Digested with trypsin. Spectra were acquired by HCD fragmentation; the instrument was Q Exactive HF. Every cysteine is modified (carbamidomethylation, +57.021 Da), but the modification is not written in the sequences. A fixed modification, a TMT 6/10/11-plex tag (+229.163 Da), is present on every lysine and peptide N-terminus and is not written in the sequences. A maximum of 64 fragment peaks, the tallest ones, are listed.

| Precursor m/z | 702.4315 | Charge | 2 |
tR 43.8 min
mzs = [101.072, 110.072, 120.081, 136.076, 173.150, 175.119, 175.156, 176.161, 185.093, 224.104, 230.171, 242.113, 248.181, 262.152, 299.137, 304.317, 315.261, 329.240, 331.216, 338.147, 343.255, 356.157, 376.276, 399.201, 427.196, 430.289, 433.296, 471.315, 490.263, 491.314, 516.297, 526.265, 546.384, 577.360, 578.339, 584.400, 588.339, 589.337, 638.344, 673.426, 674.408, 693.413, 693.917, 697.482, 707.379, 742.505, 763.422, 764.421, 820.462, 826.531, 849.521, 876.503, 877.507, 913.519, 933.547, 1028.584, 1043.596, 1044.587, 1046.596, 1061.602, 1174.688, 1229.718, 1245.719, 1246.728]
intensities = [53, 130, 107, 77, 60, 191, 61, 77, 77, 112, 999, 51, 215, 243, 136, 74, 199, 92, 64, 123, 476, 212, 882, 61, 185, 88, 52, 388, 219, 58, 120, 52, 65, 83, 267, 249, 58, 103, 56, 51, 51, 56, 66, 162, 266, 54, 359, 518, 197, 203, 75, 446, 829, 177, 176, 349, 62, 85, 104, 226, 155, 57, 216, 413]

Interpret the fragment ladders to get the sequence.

Charge 2+ and m/z 702.4315 put the neutral mass of the precursor at 1402.848 Da.

y series, read from the C-terminus, beginning at water plus a proton (19.018):
y1 376.276: +357.258 = K(+229.16)
y3 578.339: +202.063 = a gap that may be A + M, or D + S (this step gives no order)
y4 707.379: +129.040 = E
y5 820.462: +113.083 = L/I
y6 933.547: +113.085 = L/I
y7 1061.602: +128.055 = Q
Gap from the last y ion to MH+: 342.25 = L/I with the terminal +229.16

The b ions, taken from the N-terminus, build up from a proton (1.007):
b1 343.255: +342.248 = L/I with the terminal +229.16
b2 471.315: +128.060 = Q
b3 584.400: +113.085 = L/I
b4 697.482: +113.082 = L/I
b5 826.531: +129.049 = E
b7 1028.584: +202.053 = a gap that may be D + S (this step gives no order)
Step from the last b ion to MH+ less water: 357.26 = K(+229.16)

That gives LQLLE<gap 202.053>K; these steps do not settle the rest. L = Leu or Ile.

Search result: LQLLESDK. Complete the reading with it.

SD accounts for the 202.053 gap (calc. 202.059).
Calculated mass 1402.844 Da; observed 1402.848 Da.

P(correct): 99%
Annotation: 230.171 (cleaved tag), 376.276 (y1), 343.255 (b1), 471.315 (b2), 1028.584 (b7), 578.339 (y3), 707.379 (y4), 584.400 (b3), 1061.602 (y7), 826.531 (b5), 315.261 (a1), 820.462 (y5), 933.547 (y6), 697.482 (b4), 1044.587 (y7-NH3), 693.917 (prec-NH3^2), 1043.596 (y7-H2O), 101.072 (immonium Q)